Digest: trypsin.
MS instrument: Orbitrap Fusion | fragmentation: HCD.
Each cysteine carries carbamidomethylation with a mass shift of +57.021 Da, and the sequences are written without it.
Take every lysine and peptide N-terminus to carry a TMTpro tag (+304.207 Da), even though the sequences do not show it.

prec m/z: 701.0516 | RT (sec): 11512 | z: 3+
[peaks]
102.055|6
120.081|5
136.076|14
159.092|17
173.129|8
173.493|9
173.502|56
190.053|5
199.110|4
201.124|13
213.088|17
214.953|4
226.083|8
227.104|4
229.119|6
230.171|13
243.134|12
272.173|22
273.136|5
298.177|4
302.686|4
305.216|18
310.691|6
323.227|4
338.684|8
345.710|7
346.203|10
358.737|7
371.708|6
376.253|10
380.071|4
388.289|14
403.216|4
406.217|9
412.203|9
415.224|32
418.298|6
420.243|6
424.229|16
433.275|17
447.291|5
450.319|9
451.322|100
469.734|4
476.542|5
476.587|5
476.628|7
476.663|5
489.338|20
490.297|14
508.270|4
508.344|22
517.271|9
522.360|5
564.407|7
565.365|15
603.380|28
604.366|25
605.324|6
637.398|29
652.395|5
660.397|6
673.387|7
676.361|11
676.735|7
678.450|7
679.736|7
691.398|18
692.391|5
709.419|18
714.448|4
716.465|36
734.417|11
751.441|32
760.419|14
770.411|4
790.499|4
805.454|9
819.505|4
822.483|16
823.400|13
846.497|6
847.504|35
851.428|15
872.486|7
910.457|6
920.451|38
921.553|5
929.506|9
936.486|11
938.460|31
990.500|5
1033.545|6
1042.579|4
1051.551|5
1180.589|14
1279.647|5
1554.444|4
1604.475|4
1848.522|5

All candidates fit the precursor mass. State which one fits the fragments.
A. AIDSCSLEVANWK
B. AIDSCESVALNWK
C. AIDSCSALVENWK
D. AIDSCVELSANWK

A (AIDSCSLEVANWK).

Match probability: 90%
Fragment ions:
451.322,y1
920.451,b6-H2O
751.441,y3
938.460,b6
637.398,y2
604.366,b3
489.338,b2
691.398,b4
305.216,whole tag
159.092,W immonium
822.483,y4
851.428,b5
1180.589,b8
734.417,y3-NH3
376.253,b1
805.454,y4-NH3
673.387,b4-H2O
102.055,E immonium
310.691,y2-NH3^2
1279.647,b9
1051.551,b7
921.553,y5